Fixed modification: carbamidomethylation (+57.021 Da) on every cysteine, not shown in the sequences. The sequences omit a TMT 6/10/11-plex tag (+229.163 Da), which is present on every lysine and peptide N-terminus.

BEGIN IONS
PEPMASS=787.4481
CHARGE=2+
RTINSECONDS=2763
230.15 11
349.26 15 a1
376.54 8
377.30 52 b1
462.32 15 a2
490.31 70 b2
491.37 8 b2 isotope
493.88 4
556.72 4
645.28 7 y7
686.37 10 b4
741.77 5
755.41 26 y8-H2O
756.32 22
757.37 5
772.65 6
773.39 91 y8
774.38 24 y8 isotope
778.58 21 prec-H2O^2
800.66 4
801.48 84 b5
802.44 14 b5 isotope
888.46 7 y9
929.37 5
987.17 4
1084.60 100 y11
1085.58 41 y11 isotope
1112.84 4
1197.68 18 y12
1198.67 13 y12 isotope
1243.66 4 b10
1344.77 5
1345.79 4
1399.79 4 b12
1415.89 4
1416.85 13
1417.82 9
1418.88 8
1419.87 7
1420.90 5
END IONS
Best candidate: FLPVDQGGSLVGR
Confidence: 99%
Elemental formula: C68[13C]4H117N18[15N]O20; Calculated monoisotopic mass: 1572.8827 Da; Precursor mass error: -0.7 ppm; Matched intensity: 82%; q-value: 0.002; Precursor neutral mass: 1572.882 Da; Termini: one end was not made by the enzyme; Residues whose order the peaks leave open: P3-V4, G7-L10, V11-G12

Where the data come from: Organism: Homo sapiens. Conditions of this sample: material: cells (streptavidin-enriched proximity-labeled proteins); genotype: doxycycline-inducible AT1R-APEX overexpression; extract: biotin-streptavidin enrichment; method: TMT multiplexed labeling, Orbitrap. The proteins were cleaved with trypsin. The spectra were recorded with CID fragmentation. The fragment scans are low resolution (about ±0.5 m/z).